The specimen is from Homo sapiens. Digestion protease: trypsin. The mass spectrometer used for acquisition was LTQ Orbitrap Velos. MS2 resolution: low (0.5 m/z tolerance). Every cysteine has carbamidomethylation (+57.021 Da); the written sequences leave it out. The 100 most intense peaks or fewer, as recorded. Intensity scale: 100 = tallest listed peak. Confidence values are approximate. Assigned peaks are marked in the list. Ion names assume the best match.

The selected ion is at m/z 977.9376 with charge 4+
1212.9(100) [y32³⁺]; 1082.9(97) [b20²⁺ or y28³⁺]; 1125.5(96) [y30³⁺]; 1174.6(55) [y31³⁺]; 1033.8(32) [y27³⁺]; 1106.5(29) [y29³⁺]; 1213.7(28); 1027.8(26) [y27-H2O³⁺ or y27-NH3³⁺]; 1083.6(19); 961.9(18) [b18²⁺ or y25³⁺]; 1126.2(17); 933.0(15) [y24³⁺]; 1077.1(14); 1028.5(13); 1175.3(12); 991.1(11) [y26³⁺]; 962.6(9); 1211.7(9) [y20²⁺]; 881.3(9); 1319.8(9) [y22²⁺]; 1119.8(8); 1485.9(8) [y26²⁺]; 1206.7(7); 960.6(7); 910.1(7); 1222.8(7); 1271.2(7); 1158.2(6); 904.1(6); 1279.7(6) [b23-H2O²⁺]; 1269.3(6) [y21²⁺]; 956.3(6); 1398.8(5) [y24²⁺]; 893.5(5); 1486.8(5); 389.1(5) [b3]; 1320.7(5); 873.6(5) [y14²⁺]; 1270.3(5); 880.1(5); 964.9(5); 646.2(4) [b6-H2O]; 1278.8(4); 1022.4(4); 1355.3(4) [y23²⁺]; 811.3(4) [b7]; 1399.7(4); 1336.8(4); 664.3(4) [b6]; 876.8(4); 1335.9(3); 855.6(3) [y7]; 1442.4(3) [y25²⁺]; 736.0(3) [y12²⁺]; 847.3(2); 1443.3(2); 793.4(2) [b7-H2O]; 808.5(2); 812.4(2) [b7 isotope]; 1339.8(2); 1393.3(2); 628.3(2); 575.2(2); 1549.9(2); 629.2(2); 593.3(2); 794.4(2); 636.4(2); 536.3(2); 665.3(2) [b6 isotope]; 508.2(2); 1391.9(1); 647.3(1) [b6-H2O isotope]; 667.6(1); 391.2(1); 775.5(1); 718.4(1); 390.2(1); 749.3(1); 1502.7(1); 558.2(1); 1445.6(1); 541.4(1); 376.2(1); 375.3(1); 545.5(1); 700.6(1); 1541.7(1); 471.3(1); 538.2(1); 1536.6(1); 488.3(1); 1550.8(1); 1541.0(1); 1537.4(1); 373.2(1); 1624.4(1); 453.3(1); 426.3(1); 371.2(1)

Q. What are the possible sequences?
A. SWDFGAFQSSSATDSSMEEIFQHLMAYHQEASKR, near certain, 99%

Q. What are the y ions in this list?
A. y7, y12, y14, y20, y21, y22, y23, y24, y25, y26, y27, y29, y30, y31 and y32.

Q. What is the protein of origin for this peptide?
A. Interferon-induced GTP-binding protein Mx1 (MX1, P20591), residues 558 to 591.